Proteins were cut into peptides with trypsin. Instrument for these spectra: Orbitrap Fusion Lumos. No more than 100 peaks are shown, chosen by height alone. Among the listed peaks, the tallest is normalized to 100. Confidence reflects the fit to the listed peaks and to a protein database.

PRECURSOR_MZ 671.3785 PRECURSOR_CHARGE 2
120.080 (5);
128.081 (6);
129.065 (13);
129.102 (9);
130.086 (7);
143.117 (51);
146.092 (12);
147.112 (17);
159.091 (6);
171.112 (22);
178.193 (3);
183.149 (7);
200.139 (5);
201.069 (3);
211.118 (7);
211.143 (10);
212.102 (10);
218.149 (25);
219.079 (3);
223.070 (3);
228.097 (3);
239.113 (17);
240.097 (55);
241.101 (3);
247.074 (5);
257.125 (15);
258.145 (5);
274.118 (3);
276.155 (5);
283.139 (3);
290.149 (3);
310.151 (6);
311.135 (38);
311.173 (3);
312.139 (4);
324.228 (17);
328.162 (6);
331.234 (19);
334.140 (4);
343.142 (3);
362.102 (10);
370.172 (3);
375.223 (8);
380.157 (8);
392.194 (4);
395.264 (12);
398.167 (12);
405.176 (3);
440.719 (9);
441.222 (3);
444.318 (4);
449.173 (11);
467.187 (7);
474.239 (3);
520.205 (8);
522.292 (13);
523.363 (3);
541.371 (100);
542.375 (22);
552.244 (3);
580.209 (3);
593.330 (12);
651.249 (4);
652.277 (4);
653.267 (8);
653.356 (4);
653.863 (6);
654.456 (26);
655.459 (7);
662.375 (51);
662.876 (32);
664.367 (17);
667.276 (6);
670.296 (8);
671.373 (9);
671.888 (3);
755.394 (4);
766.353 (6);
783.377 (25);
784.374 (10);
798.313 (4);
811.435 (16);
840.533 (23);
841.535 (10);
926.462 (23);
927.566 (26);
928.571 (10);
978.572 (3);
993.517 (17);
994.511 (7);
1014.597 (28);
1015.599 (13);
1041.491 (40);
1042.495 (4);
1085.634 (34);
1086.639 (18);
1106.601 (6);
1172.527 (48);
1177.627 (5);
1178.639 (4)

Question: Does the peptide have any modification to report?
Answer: No, none.

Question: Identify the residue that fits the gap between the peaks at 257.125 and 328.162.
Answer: A gap of 71.037 fits alanine (A), residue mass 71.037.

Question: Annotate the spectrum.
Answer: 129.10 y1-18, 130.09 y1-17, 147.11 y1, 159.09 imm W, 183.15 internal LP-28, 200.14 y2-18, 211.14 internal LP, 218.15 y2, 239.11 b2-18, 240.10 b2-17, 241.10 b2-17 M+1, 257.13 b2, 274.12 internal SW, 310.15 b3-18, 311.14 b3-17, 312.14 b3-17 M+1, 324.23 internal LPL, 328.16 b3, 331.23 y3, 395.26 internal PLLA, 398.17 b4-17, 444.32 y4, 541.37 y5, 542.38 y5 M+1, 654.46 y6, 655.46 y6 M+1, 662.38 parent-18^2, 662.88 parent-18^2 M+1, 783.38 b7-18, 784.37 b7-18 M+1, 840.53 y7, 841.54 y7 M+1, 927.57 y8, 928.57 y8 M+1, 993.52 b9-18, 1014.60 y9, 1015.60 y9 M+1, 1085.63 y10, 1086.64 y10 M+1, 1106.60 b10-18, 1177.63 b11-18, 1178.64 b11-18 M+1

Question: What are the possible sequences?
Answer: QQASSWLPLLAK
ID confidence: 99%
Probably mixed in: AVMDDFAAFVEK (2+), giving 171.11 b2, 276.16 y2, 375.22 y3, 522.29 y4, 593.33 y5, 664.37 y6, 811.44 y7, 926.46 y8, 1041.49 y9, 1172.53 y10